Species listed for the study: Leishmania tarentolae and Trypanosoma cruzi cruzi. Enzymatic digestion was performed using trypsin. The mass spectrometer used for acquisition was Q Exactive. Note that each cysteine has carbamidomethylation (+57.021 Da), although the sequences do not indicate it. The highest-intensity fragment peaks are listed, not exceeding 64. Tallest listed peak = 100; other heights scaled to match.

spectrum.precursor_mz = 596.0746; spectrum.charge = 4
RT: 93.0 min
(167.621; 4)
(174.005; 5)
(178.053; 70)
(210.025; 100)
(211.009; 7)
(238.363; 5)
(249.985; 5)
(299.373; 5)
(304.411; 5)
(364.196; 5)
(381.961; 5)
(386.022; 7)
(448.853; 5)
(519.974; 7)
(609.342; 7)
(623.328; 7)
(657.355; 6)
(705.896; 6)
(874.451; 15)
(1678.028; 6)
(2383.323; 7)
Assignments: 657.355 is y13^2+ | 705.896 is y14^2+ +P | 623.328 is b5 | 874.451 is b8 +PPG
Leading candidate: GVYRFPPGPPPPPGAHDPTVVVK (possible, 60%)